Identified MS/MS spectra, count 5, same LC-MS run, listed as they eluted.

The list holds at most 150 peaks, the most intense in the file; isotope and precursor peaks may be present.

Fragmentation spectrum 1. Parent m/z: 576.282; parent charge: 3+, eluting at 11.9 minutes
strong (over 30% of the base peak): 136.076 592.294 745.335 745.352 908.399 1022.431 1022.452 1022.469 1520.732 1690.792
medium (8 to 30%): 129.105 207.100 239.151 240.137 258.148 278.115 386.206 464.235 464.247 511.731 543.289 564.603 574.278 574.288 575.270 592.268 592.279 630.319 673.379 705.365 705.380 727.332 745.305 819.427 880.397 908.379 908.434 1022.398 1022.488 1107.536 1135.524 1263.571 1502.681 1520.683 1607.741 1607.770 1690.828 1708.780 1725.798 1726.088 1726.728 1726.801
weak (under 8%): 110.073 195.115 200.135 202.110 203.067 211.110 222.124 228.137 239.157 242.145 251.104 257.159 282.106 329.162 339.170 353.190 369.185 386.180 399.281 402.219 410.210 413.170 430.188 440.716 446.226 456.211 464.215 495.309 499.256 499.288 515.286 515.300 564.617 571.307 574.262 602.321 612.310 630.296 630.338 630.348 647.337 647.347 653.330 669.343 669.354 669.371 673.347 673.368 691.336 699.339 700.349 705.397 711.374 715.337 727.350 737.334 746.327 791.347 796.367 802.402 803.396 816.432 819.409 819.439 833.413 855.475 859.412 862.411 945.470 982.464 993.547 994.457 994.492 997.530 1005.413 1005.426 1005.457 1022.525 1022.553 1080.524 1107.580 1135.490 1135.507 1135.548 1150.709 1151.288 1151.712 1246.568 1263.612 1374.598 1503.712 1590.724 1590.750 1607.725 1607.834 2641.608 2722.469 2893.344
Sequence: DGRTLSDYNIQKEST (prob. 0.99)
Formula: C71H115N21O29; Explained intensity: 36%
Peak assignments:
ion	m/z
y2	207.100
y4	464.235
y5	592.294
y6	705.380
y6 2+	353.190
y7	819.427
y7 2+	410.210
b3	329.162
b5	543.289
b6	630.319
b7	745.352
b8	908.399
b9	1022.452
b9 2+	511.731
b10	1135.548
b11	1263.612
b13	1520.732
b14	1607.770
y4-H2O	446.226
y5-H2O	574.288
y7-NH3	802.402
y12-NH3 2+	691.336
b6-H2O	612.310
b7-H2O	727.332
b9-NH3	1005.426
b11-NH3	1246.568
b13-NH3	1503.712
b14-NH3	1590.750
a9	994.457
int. QKE	386.206
int. IQKE	499.288
imm(Y)	136.076

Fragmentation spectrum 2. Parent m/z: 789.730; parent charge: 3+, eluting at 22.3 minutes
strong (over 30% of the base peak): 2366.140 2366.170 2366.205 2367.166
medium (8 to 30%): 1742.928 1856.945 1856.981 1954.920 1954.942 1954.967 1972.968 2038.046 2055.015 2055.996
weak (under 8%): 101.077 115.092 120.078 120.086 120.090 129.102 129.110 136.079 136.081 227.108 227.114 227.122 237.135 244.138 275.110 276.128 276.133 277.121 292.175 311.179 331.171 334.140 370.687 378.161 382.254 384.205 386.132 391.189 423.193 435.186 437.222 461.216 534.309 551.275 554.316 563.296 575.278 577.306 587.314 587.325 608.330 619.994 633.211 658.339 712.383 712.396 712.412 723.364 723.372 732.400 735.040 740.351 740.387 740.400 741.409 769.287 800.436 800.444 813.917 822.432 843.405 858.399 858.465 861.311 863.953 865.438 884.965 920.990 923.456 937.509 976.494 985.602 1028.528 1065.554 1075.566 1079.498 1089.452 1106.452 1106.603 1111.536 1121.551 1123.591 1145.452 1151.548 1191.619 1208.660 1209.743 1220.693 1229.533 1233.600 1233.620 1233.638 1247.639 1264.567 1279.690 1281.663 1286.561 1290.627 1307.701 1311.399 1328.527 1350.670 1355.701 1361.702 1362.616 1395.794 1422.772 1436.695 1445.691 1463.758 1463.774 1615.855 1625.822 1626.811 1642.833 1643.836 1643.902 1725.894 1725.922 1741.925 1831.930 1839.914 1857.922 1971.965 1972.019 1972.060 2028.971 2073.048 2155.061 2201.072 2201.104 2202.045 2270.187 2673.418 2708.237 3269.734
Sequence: SRPGRGEPRFIAVGYVDDTQF (prob. 0.90)
Formula: C105H159N31O32; Explained intensity: 26%; Protein: HLA class I histocompatibility antigen, A alpha chain (HLA-A, P04439); Organism: Homo sapiens
Peak assignments:
ion	m/z
b2	244.138
b5	554.316
b7	740.387
b7 2+	370.687
b13 2+	712.396
b15	1643.902
b15 2+	822.432
b16	1742.928
b17	1857.922
b18	1972.968
b20	2202.045
y2-H2O	276.133
y2-NH3	277.121
y3-NH3	378.161
b2-NH3	227.114
b7-NH3	723.364
b9-NH3	976.494
b10-NH3	1123.591
b12-NH3	1307.701
b14-NH3	1463.774
b14-NH3 2+	732.400
b15-H2O	1625.822
b15-NH3	1626.811
b15-NH3 2+	813.917
b16-NH3	1725.922
b17-H2O	1839.914
b17-NH3 2+	920.990
b18-H2O	1954.967
b19-H2O	2055.996
b19-H2O 2+	1028.528
a7	712.383
a15	1615.855
prec	2367.166
imm(F)	120.078

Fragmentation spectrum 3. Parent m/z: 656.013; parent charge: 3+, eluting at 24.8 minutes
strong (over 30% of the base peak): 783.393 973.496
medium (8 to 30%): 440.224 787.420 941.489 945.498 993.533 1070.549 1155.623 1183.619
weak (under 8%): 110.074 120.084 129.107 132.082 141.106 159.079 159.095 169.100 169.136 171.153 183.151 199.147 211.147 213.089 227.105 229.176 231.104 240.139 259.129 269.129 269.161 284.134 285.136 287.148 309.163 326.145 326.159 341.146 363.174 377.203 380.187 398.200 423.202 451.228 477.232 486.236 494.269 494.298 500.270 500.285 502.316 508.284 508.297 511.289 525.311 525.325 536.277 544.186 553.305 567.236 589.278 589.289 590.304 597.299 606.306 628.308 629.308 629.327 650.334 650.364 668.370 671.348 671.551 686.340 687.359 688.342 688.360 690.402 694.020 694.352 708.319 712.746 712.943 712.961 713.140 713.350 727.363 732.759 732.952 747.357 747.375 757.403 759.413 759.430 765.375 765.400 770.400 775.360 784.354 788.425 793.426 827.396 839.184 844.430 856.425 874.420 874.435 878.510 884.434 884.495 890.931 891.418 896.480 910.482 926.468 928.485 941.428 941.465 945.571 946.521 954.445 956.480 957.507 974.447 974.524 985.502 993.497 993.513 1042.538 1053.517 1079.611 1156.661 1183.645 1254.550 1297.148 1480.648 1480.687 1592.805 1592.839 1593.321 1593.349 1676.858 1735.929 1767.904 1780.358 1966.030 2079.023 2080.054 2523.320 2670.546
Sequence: VVFRNGNWPIPGERIPD (prob. 0.99)
Formula: C90H136N26O24; Explained intensity: 50%; Protein: Renin receptor (ATP6AP2, O75787); Organism: Homo sapiens
Peak assignments:
ion	m/z
y4	500.285
y5	629.327
y6	686.340
y7	783.393
y8	896.480
y9	993.533
y10 2+	590.304
y15	1767.904
y15 2+	884.434
b2	199.147
b4	502.316
b7	787.420
b8	973.496
b9	1070.549
b10	1183.645
b15	1735.929
y2-H2O	213.089
y7-H2O	765.400
y8-NH3 2+	440.224
b7-NH3	770.400
b8-NH3	956.480
b9-NH3	1053.517
a8	945.498
prec-NH3 3+	650.334
prec	1966.030
int. PGERI	553.305
int. PIPGER	650.364
b7 iso1	788.425

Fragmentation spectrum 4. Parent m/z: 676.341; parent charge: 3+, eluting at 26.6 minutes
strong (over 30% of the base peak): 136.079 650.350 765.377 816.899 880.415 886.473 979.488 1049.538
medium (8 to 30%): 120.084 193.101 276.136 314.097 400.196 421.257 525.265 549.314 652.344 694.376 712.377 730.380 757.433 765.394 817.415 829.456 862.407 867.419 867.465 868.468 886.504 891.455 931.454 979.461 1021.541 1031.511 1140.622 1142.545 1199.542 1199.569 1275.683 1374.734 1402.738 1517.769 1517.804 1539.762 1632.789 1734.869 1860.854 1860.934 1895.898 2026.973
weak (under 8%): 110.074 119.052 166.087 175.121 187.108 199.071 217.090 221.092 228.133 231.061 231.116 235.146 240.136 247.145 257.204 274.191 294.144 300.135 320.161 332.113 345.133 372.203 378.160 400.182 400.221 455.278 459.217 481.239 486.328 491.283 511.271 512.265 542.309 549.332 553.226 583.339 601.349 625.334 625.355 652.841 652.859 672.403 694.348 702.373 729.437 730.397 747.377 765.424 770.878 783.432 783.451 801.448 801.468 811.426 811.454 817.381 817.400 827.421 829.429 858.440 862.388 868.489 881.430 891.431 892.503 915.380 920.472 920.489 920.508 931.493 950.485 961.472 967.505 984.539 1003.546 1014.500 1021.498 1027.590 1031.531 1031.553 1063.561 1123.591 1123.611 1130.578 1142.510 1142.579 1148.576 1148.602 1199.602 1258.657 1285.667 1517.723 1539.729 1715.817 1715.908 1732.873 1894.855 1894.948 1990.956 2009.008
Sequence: GRGEPRFIAVGYVDDTQF (prob. 0.99)
Formula: C91H135N25O28; Explained intensity: 19%; Protein: HLA class I histocompatibility antigen, A alpha chain (HLA-A, P04439); Organism: Homo sapiens
Peak assignments:
ion	m/z
y1	166.087
y2	294.144
b3 2+	136.079
b4	400.196
b9	984.539
b10 2+	542.309
b11	1140.622
b12 2+	652.344
b13	1402.738
b14	1517.769
b15	1632.789
b15 2+	816.899
b16 2+	867.419
b17 2+	931.454
y3-NH3	378.160
b9-NH3	967.505
b11-NH3	1123.591
b12-H2O	1285.667
b16-H2O	1715.817
b16-H2O 2+	858.440
prec	2026.973
b12 2+ iso1	652.841
b15 2+ iso1	817.400

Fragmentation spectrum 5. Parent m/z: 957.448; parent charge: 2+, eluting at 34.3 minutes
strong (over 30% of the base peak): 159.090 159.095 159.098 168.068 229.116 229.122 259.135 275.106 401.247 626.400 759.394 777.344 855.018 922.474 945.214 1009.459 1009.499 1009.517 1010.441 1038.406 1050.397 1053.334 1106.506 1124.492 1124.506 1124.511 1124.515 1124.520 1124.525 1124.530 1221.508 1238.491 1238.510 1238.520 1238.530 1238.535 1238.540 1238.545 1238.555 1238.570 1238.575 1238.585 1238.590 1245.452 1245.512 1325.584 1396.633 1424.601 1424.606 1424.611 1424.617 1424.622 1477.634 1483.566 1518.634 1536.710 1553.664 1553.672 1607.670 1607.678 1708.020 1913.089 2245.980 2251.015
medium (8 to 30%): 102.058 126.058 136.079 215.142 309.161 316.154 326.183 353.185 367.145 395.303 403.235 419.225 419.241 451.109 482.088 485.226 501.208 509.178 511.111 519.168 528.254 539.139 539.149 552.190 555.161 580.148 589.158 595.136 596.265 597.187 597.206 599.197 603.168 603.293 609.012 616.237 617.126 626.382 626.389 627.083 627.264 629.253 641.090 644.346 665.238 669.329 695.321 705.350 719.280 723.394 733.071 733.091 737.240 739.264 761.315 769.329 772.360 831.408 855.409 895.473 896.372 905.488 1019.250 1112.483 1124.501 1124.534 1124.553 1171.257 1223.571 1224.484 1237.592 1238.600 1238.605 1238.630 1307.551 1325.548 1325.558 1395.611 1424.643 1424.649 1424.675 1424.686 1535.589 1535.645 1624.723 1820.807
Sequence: DLSSLSRYSDNWEAITG (prob. 0.99)
Formula: C82H124N22O31; Explained intensity: 15%; Protein: Cation-independent mannose-6-phosphate receptor (IGF2R, P11717); Organism: Homo sapiens
Peak assignments:
ion	m/z
b2	229.116
b3	316.154
b6	603.293
b7	759.394
b8	922.474
b9	1009.499
b10	1124.520
b11	1238.570
b12	1424.643
b13	1553.672
b13 2+	777.344
b14	1624.723
y7-H2O	772.360
b10-H2O	1106.506
b13-H2O	1535.645
b14-NH3	1607.678
b16-H2O	1820.807
imm(W)	159.090

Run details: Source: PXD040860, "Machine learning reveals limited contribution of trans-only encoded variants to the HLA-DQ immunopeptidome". The analysed material came from Homo sapiens. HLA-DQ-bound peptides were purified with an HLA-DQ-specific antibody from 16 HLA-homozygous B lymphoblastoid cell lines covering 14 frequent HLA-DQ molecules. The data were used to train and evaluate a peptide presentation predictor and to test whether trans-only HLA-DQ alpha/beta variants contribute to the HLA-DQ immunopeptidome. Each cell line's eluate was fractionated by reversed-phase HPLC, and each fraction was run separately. Sample details: run type: fraction series; strain: IHW09084; material: HLA-homozygous B lymphoblastoid cells; medium: RPMI with 15% fetal bovine serum and sodium pyruvate; extract: HLA-DQ-bound peptides (SPVL3 antibody affinity eluate); fraction: RP-HPLC fraction 23. Keep in mind that nobody digested this sample with a protease before measuring it. Instrument | TripleTOF 5600.